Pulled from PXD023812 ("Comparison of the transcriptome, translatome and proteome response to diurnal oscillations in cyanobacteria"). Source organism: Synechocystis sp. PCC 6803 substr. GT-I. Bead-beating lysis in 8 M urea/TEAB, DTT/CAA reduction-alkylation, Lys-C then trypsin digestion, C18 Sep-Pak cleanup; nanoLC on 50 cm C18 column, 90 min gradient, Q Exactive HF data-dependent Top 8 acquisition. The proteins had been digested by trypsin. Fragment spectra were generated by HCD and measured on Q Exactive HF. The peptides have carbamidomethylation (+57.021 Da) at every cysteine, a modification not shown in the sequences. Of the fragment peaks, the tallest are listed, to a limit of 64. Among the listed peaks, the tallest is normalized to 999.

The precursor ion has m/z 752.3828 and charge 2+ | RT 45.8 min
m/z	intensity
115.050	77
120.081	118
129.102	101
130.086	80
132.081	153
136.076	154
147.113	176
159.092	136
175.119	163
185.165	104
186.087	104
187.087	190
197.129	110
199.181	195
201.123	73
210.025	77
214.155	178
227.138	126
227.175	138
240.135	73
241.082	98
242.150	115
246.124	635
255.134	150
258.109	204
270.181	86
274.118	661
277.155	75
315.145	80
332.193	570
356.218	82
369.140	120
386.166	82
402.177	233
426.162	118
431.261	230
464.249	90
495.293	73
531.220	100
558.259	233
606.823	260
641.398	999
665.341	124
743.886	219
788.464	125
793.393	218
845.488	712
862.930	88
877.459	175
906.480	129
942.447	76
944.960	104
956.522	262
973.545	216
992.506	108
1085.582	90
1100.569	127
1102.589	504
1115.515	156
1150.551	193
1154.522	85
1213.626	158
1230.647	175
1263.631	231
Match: SWQEQGFPLVGQK (prob. 99%)
PTMs: none
Precursor mass error: -0.5 ppm
Bond coverage: 9 of 12
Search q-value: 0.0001
Protein: Ssr2317 protein (ssr2317, P73166)
Position in protein: 58-70
Neutral mass: 1502.751 Da
Annotation:
m/z 147.113: y1
m/z 332.193: y3
m/z 431.261: y4
m/z 641.398: y6
m/z 788.464: y7
m/z 845.488: y8
m/z 973.545: y9
m/z 1102.589: y10
m/z 1230.647: y11
m/z 274.118: b2
m/z 402.177: b3
m/z 531.220: b4
m/z 129.102: y1-H2O
m/z 130.086: y1-NH3
m/z 956.522: y9-NH3
m/z 1213.626: y11-NH3
m/z 606.823: y11-H2O²⁺
m/z 246.124: a2
m/z 186.087: int(QG)
m/z 258.109: int(QE)
m/z 270.181: int(LVG)
m/z 315.145: int(WQ)
m/z 386.166: int(QEQ)
m/z 495.293: int(PLVGQ)
m/z 120.081: immonium F
m/z 159.092: immonium W